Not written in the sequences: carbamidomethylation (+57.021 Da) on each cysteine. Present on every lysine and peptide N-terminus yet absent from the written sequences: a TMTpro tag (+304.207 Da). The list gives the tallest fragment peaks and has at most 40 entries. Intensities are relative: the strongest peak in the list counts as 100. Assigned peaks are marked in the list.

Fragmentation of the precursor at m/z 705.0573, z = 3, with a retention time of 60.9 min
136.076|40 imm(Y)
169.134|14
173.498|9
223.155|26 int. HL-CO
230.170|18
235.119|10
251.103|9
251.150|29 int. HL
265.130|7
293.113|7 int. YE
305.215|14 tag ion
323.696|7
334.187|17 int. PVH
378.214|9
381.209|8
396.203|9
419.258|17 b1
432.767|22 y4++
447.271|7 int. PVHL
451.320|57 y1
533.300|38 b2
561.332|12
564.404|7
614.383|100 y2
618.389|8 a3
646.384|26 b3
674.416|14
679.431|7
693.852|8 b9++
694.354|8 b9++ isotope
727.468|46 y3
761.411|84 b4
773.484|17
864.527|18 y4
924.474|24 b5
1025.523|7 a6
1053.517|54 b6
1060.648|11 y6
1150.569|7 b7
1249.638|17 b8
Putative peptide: NNIDYEPVHLYK (prob. 0.99)
Modified residues: only the fixed ones | Chemical formula: C85[13C]14H151N19[15N]4O27 | Error: -0.0 ppm | Intensity explained: 81% | Bonds covered: 11 of 11 | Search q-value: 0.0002 | From protein: 5'-nucleotidase domain containing 3 (Nt5dc3, D3ZAI6) | Protein's organism: Rattus norvegicus | Measured neutral mass: 2112.150 Da | Order taken from the database: none

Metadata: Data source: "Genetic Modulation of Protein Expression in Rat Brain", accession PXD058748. Source organism: Rattus norvegicus. Recorded for this sample: material: whole brain. Digestion enzyme: trypsin. These are HCD spectra acquired on Orbitrap Fusion.